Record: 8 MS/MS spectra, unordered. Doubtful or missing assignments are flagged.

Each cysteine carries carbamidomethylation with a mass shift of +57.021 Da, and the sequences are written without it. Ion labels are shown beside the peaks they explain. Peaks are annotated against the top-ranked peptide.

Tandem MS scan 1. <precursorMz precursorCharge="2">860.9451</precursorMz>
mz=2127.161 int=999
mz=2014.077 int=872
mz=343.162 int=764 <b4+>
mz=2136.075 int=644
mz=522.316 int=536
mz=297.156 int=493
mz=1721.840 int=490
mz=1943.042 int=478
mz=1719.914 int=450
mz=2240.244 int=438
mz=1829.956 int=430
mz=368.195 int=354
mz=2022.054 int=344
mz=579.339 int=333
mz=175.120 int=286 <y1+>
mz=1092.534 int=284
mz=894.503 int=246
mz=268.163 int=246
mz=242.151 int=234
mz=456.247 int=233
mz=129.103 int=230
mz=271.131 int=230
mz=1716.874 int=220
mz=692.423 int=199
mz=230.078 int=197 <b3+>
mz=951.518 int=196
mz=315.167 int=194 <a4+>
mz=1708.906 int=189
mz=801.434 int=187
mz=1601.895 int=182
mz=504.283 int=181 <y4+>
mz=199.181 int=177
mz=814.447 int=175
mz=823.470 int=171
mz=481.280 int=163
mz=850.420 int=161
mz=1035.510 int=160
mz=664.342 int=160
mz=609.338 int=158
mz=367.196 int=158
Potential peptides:
  GDGIASRGLGYGIDTIR (0.15)
  (-17.03)-QLAAAIEYEAVHPAVR (0.10)
Different peptides fit this precursor.

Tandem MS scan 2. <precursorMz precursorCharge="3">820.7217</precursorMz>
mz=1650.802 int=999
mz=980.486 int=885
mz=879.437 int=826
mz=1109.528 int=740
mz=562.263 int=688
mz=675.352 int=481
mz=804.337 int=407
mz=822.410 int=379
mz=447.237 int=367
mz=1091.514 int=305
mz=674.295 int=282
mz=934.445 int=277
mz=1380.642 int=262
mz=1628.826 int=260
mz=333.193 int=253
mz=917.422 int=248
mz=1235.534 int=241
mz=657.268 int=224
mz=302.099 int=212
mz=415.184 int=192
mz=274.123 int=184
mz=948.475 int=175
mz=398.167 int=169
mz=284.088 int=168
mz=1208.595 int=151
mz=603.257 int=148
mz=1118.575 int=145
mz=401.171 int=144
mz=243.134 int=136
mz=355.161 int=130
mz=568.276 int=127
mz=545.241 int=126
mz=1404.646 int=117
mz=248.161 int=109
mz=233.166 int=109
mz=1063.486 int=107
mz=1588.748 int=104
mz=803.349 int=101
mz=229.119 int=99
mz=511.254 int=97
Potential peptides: unidentified

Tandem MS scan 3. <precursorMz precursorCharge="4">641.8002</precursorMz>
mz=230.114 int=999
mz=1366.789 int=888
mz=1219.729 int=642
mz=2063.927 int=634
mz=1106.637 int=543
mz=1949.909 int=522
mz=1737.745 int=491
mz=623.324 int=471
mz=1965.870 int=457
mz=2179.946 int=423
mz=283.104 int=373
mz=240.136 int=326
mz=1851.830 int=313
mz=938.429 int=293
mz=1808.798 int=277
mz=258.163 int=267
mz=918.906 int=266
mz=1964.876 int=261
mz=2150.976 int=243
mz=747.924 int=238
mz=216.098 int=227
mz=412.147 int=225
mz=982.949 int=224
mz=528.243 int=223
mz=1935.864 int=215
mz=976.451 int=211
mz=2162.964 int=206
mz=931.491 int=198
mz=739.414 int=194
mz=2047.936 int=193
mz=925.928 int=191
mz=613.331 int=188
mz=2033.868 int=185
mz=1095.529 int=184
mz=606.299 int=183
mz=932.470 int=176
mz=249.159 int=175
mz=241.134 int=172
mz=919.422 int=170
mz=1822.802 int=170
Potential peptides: unassigned

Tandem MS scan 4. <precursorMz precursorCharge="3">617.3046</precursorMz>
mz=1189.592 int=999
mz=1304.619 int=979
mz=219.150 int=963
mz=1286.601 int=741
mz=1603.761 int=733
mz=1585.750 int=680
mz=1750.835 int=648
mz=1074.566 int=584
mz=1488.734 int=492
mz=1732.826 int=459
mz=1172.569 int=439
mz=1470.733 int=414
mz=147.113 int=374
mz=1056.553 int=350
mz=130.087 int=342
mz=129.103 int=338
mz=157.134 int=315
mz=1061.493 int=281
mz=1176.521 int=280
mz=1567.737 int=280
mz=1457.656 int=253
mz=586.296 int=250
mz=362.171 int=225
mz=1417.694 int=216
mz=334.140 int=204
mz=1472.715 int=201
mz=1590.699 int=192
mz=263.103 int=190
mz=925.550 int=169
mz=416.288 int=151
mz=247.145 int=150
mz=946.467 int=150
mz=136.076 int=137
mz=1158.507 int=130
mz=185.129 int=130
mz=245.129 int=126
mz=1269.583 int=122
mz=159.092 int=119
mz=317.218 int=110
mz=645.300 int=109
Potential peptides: none found

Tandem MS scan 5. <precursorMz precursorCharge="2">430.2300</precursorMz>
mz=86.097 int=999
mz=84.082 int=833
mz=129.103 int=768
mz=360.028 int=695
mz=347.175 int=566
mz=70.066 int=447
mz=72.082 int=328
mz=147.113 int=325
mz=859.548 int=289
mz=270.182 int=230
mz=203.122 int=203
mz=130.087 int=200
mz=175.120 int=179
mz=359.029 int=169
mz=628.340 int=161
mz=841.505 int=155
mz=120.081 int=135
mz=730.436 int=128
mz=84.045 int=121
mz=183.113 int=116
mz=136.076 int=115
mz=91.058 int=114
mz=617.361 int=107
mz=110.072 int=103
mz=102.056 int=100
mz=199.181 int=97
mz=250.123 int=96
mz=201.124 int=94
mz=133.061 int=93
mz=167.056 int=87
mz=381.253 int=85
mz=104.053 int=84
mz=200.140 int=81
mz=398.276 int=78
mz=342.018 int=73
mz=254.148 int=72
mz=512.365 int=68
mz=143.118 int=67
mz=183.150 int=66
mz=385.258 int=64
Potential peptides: unidentified

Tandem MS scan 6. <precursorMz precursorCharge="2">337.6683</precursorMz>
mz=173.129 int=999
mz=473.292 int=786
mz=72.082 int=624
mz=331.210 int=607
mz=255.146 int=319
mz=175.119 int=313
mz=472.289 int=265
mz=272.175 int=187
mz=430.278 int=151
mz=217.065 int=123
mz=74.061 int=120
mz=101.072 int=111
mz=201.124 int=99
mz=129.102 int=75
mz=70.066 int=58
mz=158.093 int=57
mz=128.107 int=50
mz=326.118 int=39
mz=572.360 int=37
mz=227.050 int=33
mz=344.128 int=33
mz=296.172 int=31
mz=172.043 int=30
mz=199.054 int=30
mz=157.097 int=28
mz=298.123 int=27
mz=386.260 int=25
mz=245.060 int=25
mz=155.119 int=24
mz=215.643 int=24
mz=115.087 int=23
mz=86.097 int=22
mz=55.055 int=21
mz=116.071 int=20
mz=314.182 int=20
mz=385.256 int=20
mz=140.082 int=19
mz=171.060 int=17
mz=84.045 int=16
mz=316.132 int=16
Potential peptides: none found

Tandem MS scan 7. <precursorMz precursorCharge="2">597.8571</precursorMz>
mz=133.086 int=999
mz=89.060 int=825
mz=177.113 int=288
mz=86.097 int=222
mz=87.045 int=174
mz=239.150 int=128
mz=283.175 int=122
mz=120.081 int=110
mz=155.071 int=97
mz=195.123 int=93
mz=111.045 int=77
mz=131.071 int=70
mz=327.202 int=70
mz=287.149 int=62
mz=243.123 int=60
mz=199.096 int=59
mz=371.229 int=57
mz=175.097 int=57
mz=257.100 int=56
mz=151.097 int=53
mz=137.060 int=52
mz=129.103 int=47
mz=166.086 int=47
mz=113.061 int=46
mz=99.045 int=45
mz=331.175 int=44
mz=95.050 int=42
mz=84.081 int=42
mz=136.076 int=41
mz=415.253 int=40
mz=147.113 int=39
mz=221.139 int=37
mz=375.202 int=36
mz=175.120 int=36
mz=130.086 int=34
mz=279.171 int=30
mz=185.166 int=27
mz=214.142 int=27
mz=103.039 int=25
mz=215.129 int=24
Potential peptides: no confident match

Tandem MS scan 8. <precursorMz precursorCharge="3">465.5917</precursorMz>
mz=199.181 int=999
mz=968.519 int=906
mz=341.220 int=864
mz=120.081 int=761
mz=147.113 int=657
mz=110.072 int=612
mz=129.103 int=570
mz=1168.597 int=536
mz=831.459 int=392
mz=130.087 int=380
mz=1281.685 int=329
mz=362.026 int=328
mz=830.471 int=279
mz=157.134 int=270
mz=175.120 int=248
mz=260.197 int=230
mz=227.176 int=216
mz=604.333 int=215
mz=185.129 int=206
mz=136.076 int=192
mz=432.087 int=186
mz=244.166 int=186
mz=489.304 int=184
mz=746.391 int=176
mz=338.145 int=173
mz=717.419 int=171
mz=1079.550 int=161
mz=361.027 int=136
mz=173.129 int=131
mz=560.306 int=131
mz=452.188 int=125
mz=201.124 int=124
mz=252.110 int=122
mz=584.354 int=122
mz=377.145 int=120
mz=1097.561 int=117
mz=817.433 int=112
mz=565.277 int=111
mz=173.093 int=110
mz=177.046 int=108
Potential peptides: none found

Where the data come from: The sample under study is from Sordaria macrospora. Proteolysis: trypsin. Spectra were acquired on Q Exactive HF. Charge deconvolution was applied to those fragments whose charge was readable.